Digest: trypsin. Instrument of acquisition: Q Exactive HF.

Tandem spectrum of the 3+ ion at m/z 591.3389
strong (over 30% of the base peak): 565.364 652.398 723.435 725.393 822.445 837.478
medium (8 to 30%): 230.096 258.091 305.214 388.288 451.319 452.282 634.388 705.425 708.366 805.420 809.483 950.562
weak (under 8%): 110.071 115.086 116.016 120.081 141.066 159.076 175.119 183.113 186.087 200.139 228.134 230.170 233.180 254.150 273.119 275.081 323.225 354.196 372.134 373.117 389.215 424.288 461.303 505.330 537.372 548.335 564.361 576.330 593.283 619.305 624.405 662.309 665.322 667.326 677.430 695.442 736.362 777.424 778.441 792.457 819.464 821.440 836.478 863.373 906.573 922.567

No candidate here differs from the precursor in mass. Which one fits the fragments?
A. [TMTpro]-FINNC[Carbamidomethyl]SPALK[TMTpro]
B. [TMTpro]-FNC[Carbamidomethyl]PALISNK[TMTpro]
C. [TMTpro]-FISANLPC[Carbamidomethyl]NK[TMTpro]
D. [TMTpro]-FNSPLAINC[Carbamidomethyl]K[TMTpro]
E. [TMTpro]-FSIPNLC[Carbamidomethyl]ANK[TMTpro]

Selected: C, [TMTpro]-FISANLPC[Carbamidomethyl]NK[TMTpro]. In terms of matched b and y ions, the counts are 3 for A, 4 for B, 9 for C, 3 for D and 4 for E.

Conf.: very high, 99%
Peak identities:
* 837.478 = b5
* 822.445 = y4
* 565.364 = b2
* 725.393 = y3
* 723.435 = b4
* 652.398 = b3
* 452.282 = b1
* 634.388 = b3-18
* 451.319 = y1
* 809.483 = a5
* 950.562 = b6
* 705.425 = b4-18
* 258.091 = internal PC[Carbamidomethyl]
* 305.214 = intact tag
* 230.096 = internal PC[Carbamidomethyl]-28
* 805.420 = y4-17
* 708.366 = y3-17
* 424.288 = a1
* 922.567 = a6
* 695.442 = a4
* 186.087 = internal AN
* 159.076 = internal SA
* 200.139 = internal NL-28
* 273.119 = internal SAN
* 537.372 = a2
* 548.335 = y2-17
* 120.081 = imm(F)
* 372.134 = internal PC[Carbamidomethyl]N
* 819.464 = b5-18
* 275.081 = internal C[Carbamidomethyl]N
* 624.405 = a3
* 228.134 = internal NL
* 141.066 = internal SA-18